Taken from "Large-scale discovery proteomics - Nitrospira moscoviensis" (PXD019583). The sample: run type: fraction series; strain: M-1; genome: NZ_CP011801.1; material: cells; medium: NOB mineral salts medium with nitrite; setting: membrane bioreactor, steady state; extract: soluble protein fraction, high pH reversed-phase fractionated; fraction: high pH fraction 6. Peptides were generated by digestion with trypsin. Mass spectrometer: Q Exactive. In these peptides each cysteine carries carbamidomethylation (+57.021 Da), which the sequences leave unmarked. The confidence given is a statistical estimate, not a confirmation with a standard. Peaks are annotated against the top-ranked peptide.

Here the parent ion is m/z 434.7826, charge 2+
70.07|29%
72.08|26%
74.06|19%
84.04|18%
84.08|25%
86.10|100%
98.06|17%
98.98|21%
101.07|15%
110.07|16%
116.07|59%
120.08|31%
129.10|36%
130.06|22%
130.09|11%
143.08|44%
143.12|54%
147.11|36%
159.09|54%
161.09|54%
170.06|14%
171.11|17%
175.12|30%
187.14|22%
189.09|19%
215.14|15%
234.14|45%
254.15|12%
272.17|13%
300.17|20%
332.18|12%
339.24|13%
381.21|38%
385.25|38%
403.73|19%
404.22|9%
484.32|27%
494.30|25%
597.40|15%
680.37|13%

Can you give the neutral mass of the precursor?
With 1.00728 as the proton mass, (m/z − 1.00728) × 2 = 867.551 Da.

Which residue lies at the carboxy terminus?
Arginine [R].

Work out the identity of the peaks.
ion	m/z
immonium P	70.07
immonium V	72.08
immonium T	74.06
immonium L/I	86.10
a_2	143.12
b_2	171.11
y_1	175.12
b_3-H2O	254.15
y_3	385.25
y_5	597.40

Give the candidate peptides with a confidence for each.
GLTLVPLR (prob. 0.99)